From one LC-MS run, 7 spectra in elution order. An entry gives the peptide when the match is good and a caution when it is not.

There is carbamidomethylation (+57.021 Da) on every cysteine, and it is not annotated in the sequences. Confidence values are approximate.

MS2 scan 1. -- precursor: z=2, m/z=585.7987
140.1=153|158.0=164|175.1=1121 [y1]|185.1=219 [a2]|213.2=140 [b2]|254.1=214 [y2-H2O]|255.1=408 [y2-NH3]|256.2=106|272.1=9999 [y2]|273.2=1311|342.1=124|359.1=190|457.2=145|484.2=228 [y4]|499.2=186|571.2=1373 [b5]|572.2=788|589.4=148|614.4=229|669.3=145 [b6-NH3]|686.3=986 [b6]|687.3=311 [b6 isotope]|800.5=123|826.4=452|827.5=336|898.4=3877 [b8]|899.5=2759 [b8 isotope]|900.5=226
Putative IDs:
#1 LVDSRDPDPR selected as M+1 - 0.55
#2 another sequence or form - 0.45
Observed mass: 1169.583 Da (M+1 peak)

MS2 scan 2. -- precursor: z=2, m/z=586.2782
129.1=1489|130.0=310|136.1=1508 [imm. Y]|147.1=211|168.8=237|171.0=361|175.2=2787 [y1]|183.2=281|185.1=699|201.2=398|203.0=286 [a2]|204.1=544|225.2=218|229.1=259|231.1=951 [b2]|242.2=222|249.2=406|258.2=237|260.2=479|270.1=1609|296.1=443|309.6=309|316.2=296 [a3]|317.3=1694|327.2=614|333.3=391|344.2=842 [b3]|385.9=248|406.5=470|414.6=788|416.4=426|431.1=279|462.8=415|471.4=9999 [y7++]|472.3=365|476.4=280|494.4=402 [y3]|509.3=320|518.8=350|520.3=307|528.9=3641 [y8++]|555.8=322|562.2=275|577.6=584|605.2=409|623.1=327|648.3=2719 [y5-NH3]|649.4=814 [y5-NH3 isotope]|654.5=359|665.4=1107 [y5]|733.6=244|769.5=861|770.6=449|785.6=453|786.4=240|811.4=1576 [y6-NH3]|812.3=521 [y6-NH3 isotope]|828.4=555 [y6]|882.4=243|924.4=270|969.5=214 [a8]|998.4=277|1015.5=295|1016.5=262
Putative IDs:
#1 DDLYGNYRR - 0.90
Mods: none | Error: +0.1 ppm | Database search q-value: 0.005 | Source protein: PgPepO oligopeptidase Metallo peptidase MEROPS family M13 (MSMEI_0227, I7FCS2) | Residues: 420-428 | Observed mass: 1170.542 Da | Residues whose order the peaks leave open: G5-N6, Y7-R8

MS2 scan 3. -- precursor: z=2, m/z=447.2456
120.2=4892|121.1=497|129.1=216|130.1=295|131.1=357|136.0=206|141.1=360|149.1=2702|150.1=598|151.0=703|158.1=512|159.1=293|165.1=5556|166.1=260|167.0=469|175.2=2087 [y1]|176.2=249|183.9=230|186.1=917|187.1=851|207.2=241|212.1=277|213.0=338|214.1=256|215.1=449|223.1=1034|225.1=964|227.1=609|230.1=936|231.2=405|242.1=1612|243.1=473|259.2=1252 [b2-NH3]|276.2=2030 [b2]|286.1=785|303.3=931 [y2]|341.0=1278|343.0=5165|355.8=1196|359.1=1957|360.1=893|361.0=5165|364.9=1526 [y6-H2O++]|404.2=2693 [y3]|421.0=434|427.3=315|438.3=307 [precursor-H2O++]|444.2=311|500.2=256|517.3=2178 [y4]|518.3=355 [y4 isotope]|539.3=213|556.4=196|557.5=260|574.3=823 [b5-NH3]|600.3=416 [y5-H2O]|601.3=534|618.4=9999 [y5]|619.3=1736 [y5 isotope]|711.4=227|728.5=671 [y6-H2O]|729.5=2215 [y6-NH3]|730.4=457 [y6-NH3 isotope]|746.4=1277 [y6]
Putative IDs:
#1 FQTLTQR - 0.99
Mods: none | Error: -0.0 ppm | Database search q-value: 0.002 | Source protein: Acyl-CoA dehydrogenase domain protein (MSMEG_6512, A0R6D7) | Residues: 262-268 | Observed mass: 892.477 Da | Residues whose order the peaks leave open: none

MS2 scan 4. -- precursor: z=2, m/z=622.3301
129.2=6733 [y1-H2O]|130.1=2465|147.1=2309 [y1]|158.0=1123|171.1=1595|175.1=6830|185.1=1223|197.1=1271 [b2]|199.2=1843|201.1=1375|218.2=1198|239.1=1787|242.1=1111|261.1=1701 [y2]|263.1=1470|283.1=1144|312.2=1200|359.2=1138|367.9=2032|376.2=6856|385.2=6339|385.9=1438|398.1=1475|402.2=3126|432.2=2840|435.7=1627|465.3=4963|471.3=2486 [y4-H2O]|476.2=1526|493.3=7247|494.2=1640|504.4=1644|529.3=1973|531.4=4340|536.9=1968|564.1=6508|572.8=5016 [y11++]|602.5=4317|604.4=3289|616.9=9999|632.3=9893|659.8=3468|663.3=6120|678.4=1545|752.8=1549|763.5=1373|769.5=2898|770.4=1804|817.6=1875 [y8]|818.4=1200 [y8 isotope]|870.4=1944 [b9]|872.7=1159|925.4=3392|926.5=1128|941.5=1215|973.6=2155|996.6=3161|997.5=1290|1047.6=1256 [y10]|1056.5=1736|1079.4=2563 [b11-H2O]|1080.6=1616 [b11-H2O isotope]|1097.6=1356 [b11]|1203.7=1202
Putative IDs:
#1 VPTEGTAVDINK - 0.85
#2 another sequence or form - 0.15
Mods: none | Error: +0.1 ppm | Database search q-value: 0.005 | Source protein: 2-nitropropane dioxygenase NPD (MSMEI_5753, I7G986) | Residues: 74-85 | Observed mass: 1242.646 Da | Residues whose order the peaks leave open: T3-E4, G5-D9

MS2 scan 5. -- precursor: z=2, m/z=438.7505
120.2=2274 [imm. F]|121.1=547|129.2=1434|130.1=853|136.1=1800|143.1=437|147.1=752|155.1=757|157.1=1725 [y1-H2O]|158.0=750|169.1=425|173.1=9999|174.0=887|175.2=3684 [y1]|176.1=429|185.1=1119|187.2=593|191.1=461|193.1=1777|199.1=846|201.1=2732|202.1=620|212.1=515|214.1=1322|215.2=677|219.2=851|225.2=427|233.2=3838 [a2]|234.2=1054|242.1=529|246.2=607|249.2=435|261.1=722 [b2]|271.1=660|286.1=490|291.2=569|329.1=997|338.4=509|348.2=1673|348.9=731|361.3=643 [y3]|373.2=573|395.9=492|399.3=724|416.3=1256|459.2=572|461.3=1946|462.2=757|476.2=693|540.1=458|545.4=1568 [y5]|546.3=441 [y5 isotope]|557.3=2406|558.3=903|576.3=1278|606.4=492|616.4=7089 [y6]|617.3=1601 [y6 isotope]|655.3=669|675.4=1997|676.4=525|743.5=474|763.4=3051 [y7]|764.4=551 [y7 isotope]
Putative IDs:
#1 LFAALADR - 0.70
#2 another sequence or form - 0.30
Observed mass: 875.486 Da

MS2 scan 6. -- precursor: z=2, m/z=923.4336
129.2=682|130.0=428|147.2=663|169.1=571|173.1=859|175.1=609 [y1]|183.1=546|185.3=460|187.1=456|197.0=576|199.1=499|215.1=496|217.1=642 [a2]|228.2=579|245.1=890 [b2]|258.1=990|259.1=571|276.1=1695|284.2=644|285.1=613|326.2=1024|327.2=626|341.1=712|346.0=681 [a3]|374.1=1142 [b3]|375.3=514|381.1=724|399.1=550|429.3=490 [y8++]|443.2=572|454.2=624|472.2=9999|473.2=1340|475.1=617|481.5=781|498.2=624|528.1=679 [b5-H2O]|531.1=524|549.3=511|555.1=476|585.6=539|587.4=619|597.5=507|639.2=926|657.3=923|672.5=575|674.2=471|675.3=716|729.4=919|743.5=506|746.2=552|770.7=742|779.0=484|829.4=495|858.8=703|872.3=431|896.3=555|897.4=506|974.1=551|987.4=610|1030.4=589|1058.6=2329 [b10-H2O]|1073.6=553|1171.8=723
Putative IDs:
#1 M[Oxidation]PEATDRATSSASGRHR - 0.55
#2 another sequence or form - 0.45
Observed mass: 1844.853 Da

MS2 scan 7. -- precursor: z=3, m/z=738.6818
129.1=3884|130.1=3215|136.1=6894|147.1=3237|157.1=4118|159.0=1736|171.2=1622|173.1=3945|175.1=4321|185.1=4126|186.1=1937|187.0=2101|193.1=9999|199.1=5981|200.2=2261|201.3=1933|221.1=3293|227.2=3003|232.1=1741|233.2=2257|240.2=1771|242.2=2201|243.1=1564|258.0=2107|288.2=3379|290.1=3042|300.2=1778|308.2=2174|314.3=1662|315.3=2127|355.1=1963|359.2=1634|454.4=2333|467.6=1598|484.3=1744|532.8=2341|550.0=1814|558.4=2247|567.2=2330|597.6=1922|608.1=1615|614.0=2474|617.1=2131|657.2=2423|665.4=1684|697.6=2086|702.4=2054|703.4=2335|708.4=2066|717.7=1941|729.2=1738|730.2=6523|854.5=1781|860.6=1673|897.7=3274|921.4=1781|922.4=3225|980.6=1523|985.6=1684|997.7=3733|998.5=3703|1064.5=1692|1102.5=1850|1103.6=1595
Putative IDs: none found
Observed mass: 2213.024 Da

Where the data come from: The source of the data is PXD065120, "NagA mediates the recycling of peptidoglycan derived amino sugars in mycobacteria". The sample analysed here came from Mycolicibacterium smegmatis. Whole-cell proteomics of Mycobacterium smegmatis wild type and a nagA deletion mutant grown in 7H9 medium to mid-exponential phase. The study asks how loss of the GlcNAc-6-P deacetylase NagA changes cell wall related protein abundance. Sample details: material: whole cells; medium: Middlebrook 7H9; time: mid-exponential phase (OD600 0.8); genotype: nagA deletion mutant. Proteolysis: trypsin. The mass spectrometer used for acquisition was Orbitrap Fusion. Fragment m/z values are accurate only to about 0.5.